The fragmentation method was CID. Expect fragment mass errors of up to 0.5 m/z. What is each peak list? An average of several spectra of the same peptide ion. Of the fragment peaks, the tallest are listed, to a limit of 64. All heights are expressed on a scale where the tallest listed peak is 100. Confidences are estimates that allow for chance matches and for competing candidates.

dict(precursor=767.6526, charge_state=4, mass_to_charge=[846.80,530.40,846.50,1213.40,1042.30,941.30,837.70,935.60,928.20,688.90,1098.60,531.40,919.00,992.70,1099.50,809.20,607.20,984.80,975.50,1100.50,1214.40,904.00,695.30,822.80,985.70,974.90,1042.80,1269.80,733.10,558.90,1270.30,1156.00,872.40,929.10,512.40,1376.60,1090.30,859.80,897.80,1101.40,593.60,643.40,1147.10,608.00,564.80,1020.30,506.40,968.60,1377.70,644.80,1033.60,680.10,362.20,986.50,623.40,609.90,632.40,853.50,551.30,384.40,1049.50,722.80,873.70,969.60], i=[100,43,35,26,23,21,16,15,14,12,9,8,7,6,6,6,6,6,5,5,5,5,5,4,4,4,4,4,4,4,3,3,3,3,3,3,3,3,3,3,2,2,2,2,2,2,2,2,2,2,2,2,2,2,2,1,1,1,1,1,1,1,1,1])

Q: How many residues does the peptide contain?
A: Peptide length = 27 residues.

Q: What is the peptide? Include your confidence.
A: FVINESHDSALYPLLHFVLDNLPANTK
How sure: confident, 99%
Competing matches: -

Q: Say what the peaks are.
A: 530.40: y5, 643.40: y6, 872.40: y8, 846.80: y15 2+, 928.20: y16 2+, 984.80: y17 2+, 1020.30: y18 2+, 1376.60: b12, 688.90: b12 2+, 992.70: b17 2+, 1042.30: b18 2+, 1098.60: b19 2+, 1213.40: b21 2+, 1269.80: b22 2+, 512.40: y5-H2O, 837.70: y15-H2O 2+, 941.30: y25 3+ or b25 3+, 531.40: y5 iso1, 1377.70: b12 iso1

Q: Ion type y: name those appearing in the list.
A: y5, y6, y8, y15, y16, y17 and y18.